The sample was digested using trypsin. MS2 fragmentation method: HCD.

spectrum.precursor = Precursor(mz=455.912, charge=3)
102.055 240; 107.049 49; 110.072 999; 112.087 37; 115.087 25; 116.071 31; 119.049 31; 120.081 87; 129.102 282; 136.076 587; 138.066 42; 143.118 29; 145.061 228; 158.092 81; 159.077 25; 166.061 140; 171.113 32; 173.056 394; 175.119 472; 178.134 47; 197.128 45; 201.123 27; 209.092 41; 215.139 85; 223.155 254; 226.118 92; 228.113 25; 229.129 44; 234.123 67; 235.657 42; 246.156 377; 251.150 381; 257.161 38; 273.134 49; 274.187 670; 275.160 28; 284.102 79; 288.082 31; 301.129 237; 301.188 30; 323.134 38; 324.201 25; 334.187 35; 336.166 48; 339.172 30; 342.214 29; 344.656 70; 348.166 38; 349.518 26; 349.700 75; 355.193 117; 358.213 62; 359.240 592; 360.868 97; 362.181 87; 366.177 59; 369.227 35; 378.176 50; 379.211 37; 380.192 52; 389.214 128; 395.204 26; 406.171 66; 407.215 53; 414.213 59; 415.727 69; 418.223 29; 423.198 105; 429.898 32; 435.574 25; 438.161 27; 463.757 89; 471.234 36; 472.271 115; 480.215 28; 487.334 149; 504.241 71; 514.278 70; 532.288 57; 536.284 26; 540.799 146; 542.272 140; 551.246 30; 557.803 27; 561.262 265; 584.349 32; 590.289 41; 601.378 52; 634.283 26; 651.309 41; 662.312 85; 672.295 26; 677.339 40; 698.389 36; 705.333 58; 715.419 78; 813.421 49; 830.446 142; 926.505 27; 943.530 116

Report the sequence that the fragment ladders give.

Precursor m/z 455.912, charge 3+, neutral mass 1364.714 Da.

For the y series, read from the C-terminus and start from water plus a proton (19.018):
y1 175.119: +156.101 = R
y2 246.156: +71.037 = A
y3 359.240: +113.084 = L/I
y4 487.334: +128.094 = K
y5 601.378: +114.044 = N
y6 715.419: +114.041 = N
y7 830.446: +115.027 = D
y8 943.530: +113.084 = L/I
The whole peptide (MH+) lies 422.19 above the last y ion, matching an unread stretch

The b ladder begins at 1.007 (a proton) and is read from the N-terminus:
b(n) 173.056: +172.049 = a gap consistent with D + G
b(n) 423.198: +250.142 = a gap consistent with H + L/I
b(n) 536.284: +113.086 = L/I
b(n) 651.309: +115.025 = D

So far the sequence reads <gap 172.049><gap 250.142>LDNNKLAR, with masses in place of the unread parts. L stands for leucine or isoleucine, which have the same mass.

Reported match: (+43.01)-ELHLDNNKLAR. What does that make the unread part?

(+43.01)-E weighs 172.048, for the gap of 172.049.
LH weighs 250.143, for the gap of 250.142.
Peptide mass: 1364.716 Da (calculated).

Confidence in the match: near certain, 99%
Peak assignments: [(175.12, "y1 +R"), (246.16, "y2 +A"), (359.24, "y3 +L"), (487.33, "y4 +K"), (601.38, "y5 +N"), (715.42, "y6 +N"), (358.21, "y6++"), (830.45, "y7 +D"), (415.73, "y7++"), (943.53, "y8 +L"), (472.27, "y8++"), (540.80, "y9++ +H"), (360.87, "y9+++"), (173.06, "b1 +(+43.01)-E"), (423.20, "b3 +LH"), (536.28, "b4 +L"), (651.31, "b5 +D"), (158.09, "y1-NH3"), (229.13, "y2-NH3"), (342.21, "y3-NH3"), (235.66, "y4-NH3++"), (584.35, "y5-NH3"), (698.39, "y6-NH3"), (349.70, "y6-NH3++"), (813.42, "y7-NH3"), (407.22, "y7-NH3++"), (926.51, "y8-NH3"), (463.76, "y8-NH3++"), (532.29, "y9-NH3++"), (145.06, "a1"), (395.20, "a3"), (223.16, "int(LH-CO)"), (251.15, "int(LH)"), (366.18, "int(HLD)"), (102.06, "immonium E"), (110.07, "immonium H"), (112.09, "immonium R-NH3")]